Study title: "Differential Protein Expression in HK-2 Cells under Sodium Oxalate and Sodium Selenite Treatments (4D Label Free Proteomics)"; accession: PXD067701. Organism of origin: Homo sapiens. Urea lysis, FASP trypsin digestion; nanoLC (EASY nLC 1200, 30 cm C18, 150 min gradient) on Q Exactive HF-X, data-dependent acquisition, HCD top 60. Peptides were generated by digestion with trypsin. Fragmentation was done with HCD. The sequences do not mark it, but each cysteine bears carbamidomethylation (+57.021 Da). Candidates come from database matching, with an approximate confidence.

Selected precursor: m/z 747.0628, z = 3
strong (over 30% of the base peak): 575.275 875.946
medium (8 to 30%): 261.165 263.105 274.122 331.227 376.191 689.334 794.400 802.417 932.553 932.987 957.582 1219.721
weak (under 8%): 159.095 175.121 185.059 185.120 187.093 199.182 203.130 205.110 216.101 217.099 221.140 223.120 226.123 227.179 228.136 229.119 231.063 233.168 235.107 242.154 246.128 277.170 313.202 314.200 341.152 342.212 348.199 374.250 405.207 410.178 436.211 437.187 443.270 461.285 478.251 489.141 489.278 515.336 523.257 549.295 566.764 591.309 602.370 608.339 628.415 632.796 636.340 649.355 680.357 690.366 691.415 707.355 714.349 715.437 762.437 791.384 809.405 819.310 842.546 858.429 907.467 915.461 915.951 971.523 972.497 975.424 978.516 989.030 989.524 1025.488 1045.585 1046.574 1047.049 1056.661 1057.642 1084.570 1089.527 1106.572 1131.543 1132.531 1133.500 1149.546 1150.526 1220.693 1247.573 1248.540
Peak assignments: 175.121 is y1 | 199.182 is LI-CO internal | 226.123 is PQ internal | 227.179 is LI internal | 229.119 is DL internal | 233.168 is IF-CO internal | 235.107 is a2 | 261.165 is IF internal | 263.105 is b2 | 314.200 is y2-NH3 | 331.227 is y2 | 341.152 is DPQ internal | 348.199 is a3 | 374.250 is LIF internal | 376.191 is b3 | 405.207 is y6++ | 461.285 is a4 | 489.278 is b4 | 566.764 is y9-NH3++ | 575.275 is y9++ | 591.309 is y4-H2O | 632.796 is y10++ | 636.340 is b5 | 680.357 is y5 | 689.334 is y11++ | 791.384 is y6-H2O | 802.417 is y13++ | 809.405 is y6 | 875.946 is y14++ | 957.582 is b8-H2O | 989.030 is y16++ | 989.524 is y16++ 13C | 1131.543 is y9-H2O | 1132.531 is y9-NH3 | 1149.546 is y9
Suggested sequence: FDLIFLLLDPQDEAYDRR (confident)
Modifications: none
Formula: C103H155N25O31
Calculated monoisotopic mass: 2238.1321 Da
Protein: DNA replication licensing factor MCM4 (MCM4, P33991)
Residues: 644-661
Protein's organism: Homo sapiens
Order not fixed by the main ion series: F1-D2, P10-D12, A14-D16